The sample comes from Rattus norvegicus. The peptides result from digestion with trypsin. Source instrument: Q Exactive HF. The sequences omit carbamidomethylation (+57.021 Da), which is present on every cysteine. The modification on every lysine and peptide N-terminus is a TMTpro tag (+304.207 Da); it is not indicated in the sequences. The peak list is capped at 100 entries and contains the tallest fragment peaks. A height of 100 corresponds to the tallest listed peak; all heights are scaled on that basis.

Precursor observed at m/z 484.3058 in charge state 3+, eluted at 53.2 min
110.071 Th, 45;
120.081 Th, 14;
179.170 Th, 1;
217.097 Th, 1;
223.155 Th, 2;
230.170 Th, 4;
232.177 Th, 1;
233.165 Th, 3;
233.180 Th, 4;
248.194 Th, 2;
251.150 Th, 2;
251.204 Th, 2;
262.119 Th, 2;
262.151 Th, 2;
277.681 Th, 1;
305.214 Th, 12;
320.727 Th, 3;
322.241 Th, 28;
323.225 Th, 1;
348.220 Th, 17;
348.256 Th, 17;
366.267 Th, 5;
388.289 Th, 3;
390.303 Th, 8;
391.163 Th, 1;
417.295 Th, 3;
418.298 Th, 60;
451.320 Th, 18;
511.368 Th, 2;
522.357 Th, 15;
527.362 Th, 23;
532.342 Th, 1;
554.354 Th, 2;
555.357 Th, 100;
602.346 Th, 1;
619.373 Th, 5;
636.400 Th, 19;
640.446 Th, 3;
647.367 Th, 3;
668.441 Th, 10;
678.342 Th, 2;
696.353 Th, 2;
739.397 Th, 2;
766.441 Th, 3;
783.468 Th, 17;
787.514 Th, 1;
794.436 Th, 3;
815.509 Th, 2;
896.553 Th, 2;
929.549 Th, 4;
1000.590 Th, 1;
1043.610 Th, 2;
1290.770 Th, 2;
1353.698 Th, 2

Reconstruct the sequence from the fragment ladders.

The precursor appears at m/z 484.3058 with charge 3+; its neutral mass is 1449.896 Da.

From a start of water plus a proton (19.018), the y ions read from the C-terminal end:
y1 451.320: +432.302 = K(+304.21)
y2 522.357: +71.037 = A
y3 636.400: +114.043 = N
y4 783.468: +147.068 = F
y5 896.553: +113.085 = L/I
Difference between MH+ and the last y ion: 554.35 = a gap that may be H + L/I, after taking off the terminal +304.21 (this step gives no order)

The b series goes from the N-terminus, and its starting value is a proton (1.007):
b1 418.298: +417.291 = L/I with the terminal +304.21
b2 555.357: +137.059 = H
b3 668.441: +113.084 = L/I
b4 815.509: +147.068 = F
b5 929.549: +114.040 = N
b6 1000.590: +71.041 = A
From the last b ion to the whole peptide (MH+, less water): 432.30 = K(+304.21)

So the match is LHIFNAK, and its mass works out to 1449.895 Da. Caveat: nothing in these steps tells L from I.

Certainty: firm, 99%
What each peak is: 555.357 [b_2], 418.298 [b_1], 110.071 [immonium H], 527.362 [a_2], 636.400 [y_3], 451.320 [y_1], 783.468 [y_4], 522.357 [y_2], 120.081 [immonium F], 305.214 [cleaved tag], 668.441 [b_3], 390.303 [a_1], 619.373 [y_3-NH3], 929.549 [b_5], 766.441 [y_4-NH3], 640.446 [a_3], 815.509 [b_4], 262.119 [int(FN)], 896.553 [y_5], 223.155 [int(HI-CO)], 251.150 [int(HI)], 1000.590 [b_6], 787.514 [a_4]